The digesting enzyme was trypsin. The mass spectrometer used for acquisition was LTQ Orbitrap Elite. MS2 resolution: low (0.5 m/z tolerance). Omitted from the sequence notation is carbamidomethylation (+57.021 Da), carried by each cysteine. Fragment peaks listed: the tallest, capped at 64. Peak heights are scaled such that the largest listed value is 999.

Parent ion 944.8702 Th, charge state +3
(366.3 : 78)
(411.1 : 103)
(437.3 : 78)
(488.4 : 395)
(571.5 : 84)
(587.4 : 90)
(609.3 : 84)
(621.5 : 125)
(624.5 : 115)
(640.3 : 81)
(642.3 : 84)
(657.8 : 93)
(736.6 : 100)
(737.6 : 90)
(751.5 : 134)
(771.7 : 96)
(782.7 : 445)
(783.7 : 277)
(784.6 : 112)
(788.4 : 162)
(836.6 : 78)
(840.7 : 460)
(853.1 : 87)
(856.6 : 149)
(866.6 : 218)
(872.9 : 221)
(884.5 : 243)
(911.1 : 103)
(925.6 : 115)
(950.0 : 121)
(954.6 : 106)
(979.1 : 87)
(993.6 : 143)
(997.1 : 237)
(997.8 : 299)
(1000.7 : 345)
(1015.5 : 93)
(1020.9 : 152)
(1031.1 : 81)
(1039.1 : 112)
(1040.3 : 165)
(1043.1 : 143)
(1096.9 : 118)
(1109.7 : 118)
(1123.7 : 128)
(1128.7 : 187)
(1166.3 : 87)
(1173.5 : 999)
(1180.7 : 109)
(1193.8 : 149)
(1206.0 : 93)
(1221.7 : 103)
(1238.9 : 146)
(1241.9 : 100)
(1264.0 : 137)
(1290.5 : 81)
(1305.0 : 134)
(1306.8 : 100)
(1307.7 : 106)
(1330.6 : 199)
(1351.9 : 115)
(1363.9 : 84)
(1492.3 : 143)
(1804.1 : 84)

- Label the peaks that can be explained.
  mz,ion
488.4,y_4
587.4,y_5 +V
840.7,y_8 +GPV
1000.7,y_9 +C
1128.7,y_10 +Q
1241.9,y_11 +L
621.5,y_11²⁺
571.5,b_6
642.3,b_7 +A
884.5,b_9 +LE
997.8,b_10 +L
1193.8,b_12 +PV
1306.8,b_13 +I
853.1,b_17²⁺
997.1,b_19²⁺ +QC
1123.7,b_22²⁺ +GPV
1173.5,b_23²⁺ +V
624.5,b_7-H2O
866.6,b_9-H2O

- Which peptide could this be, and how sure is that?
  {"ILSEGAALELPVIADVLQCGPVVSLLR": 0.99}

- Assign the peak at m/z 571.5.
  The signal at m/z 571.5 corresponds to b_6, namely the first 6 residues (ILSEGA), charge 1+.

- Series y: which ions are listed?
  y4, y5, y8, y9, y10 and y11.

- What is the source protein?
  Uncharacterized protein (10C8.270, Q587G7), residues 254 to 280.

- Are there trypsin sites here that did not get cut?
  Missed sites: 0.